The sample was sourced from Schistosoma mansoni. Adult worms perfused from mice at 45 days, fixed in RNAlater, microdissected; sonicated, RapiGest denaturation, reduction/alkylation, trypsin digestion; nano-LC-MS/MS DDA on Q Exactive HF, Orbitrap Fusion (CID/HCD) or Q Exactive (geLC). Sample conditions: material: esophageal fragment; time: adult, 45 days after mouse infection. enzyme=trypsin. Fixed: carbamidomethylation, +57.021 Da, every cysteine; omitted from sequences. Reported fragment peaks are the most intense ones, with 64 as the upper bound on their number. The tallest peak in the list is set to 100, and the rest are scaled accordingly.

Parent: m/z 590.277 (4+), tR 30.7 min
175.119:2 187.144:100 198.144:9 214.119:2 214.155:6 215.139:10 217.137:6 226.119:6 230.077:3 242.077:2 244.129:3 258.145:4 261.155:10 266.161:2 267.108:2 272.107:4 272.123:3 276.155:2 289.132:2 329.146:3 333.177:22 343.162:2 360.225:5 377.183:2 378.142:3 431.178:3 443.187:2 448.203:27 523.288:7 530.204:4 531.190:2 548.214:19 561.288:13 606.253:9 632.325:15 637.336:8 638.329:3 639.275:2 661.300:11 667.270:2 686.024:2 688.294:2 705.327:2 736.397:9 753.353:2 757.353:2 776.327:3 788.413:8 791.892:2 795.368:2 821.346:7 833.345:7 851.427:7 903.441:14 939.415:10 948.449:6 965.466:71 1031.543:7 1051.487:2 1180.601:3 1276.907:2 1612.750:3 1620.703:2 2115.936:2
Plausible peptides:
#1 CKDSGLDGVEEHKDGVALN(deam)GEK, almost certain, 99%
Modified residues: deamidation on N19 | Chemical formula: C96H156N28O39S | Theoretical neutral mass: 2357.0805 Da | Share of listed intensity explained: 34% | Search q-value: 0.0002 | Precursor neutral mass: 2357.079 Da | Order taken from the database: C1-K2, D3-G5, V9-H12, G15-V16, E21-K22
Peaks accounted for:
258.145	y2-H2O
272.107	b2-NH3
272.123	internal DGV
276.155	y2
289.132	b2
333.177	y3
343.162	internal GLDG
431.178	y4-NH3
443.187	b12+++
448.203	y4
530.204	b5-H2O
531.190	b5-NH3
548.214	b5
561.288	y5
632.325	y6
661.300	b6
705.327	y13-NH3++
776.327	b7
788.413	y8
791.892	y15++
833.345	b8
903.441	y9
1031.543	y10